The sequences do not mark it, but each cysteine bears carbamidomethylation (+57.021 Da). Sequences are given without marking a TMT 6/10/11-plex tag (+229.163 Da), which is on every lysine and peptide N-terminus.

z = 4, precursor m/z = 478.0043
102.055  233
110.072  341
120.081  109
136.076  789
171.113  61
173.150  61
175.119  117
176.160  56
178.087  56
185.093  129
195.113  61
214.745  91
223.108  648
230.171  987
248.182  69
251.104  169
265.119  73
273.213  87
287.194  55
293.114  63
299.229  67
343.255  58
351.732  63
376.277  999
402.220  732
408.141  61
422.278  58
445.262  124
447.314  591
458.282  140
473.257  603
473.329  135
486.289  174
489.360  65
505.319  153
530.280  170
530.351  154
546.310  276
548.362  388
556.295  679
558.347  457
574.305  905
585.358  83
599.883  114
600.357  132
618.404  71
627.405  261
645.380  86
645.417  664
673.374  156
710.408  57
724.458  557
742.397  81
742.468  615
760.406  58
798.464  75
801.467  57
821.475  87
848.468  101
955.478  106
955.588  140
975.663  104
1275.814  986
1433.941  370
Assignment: GDATVSYEDPPTAK
Probability correct: 99%
Molecular formula: C78[13C]8H135N17[15N]2O29
Theoretical neutral mass: 1907.9882 Da
Mass error: -0.1 ppm
Explained intensity: 68%
Cleavages seen: 11 of 13
Species: Homo sapiens
Residues whose order the peaks leave open: Y7-D9
Fragment annotation: 376.28 = y1; 447.31 = y2; 548.36 = y3; 645.42 = y4; 742.47 = y5; 287.19 = b1; 402.22 = b2; 473.26 = b3; 574.31 = b4; 673.37 = b5; 760.41 = b6; 530.35 = y3-H2O; 627.41 = y4-H2O; 724.46 = y5-H2O; 556.30 = b4-H2O; 742.40 = b6-H2O; 445.26 = a3; 546.31 = a4; 645.38 = a5; 195.11 = int(PP); 223.11 = int(SY-CO); 251.10 = int(SY); 265.12 = int(YE-CO); 293.11 = int(YE); 408.14 = int(YED); 102.06 = imm(E); 136.08 = imm(Y); 230.17 = tag ion

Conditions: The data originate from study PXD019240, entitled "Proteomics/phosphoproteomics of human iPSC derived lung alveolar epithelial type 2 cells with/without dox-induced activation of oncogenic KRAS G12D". In terms of species, the sample is from Homo sapiens. Sample conditions: strain: iPSC line with NKX2-1 GFP and SFTPC tdTomato reporters; material: iPSC-derived alveolar epithelial type 2 cells; genotype: doxycycline-inducible KRAS G12D in AAVS1; extract: whole proteome; tmt mix: doxycycline vs vehicle. Cleaved with trypsin. These spectra were measured on Q Exactive HF-X. Charge deconvolution was applied to those fragments whose charge was readable.